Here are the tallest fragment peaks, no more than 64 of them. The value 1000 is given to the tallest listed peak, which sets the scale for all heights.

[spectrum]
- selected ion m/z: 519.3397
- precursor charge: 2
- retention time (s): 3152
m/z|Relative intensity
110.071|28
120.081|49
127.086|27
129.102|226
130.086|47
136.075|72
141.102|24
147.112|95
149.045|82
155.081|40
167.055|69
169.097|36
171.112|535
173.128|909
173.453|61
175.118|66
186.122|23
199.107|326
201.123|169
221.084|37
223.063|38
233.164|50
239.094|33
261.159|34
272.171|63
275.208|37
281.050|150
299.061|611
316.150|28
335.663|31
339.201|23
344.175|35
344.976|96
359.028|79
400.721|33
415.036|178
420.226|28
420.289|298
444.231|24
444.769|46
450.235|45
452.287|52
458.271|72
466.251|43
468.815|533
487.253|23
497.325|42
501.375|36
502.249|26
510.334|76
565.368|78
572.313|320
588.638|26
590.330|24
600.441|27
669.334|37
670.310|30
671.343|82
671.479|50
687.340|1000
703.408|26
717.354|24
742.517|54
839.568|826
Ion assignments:
  147.112 y1 +K
  275.208 y2 +K
  501.375 y4 +LI
  600.441 y5 +V
  671.479 y6 +A
  742.517 y7 +A
  839.568 y8 +P
  420.289 y8 2+
  468.815 y9 2+ +P
  199.107 b2 +TP
  129.102 y1-H2O
  130.086 y1-NH3
  420.226 b5-H2O
  171.112 a2
  510.334 precursor-H2O 2+
  339.201 int PAAV
  452.287 int PAAVL
  565.368 int PAAVLI
Best hit: TPPAAVLIKK (0.70) or TPPAAVLLKK (0.30)

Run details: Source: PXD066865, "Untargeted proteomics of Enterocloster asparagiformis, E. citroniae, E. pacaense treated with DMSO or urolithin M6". Digestion: trypsin. Measurements were performed with Orbitrap Fusion as the instrument.